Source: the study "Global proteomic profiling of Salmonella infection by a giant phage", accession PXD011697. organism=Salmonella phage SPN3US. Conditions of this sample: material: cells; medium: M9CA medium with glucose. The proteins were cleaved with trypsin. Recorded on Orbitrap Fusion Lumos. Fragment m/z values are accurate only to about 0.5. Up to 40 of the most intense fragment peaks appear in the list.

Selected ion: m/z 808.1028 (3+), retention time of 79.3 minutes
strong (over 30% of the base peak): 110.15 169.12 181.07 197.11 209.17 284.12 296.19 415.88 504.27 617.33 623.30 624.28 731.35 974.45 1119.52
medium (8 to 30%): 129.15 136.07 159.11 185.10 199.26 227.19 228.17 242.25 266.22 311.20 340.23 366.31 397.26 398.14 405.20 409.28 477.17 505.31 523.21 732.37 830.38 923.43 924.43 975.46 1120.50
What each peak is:
284.12  y2
397.26  y3
199.26  y3++
623.30  y5
923.43  y7
1119.52  y9
209.17  b2
405.20  b4
504.27  b5
617.33  b6
731.35  b7
366.31  b7++
830.38  b8
415.88  b8++
974.45  b10
129.15  y1-H2O
181.07  a2
110.15  H immonium
159.11  W immonium
505.31  b5 13C
624.28  y5 13C
732.37  b7 13C
924.43  y7 13C
1120.50  y9 13C
Sequence: HAPVVINVSGLESPVNWPELHK
Reliability: 99%
Close rivals: nothing close
Modifications: none
Chemical formula: C111H172N30O31
Calculated monoisotopic mass: 2421.2805 Da
Precursor error: +2.5 ppm
Bond coverage: 12 of 21
Neutral mass: 2421.287 Da
Order not fixed by the main ion series: H1-A2, P3-V4, S9-G10, L11-S13, P14-V15, N16-W17, P18-E19, H21-K22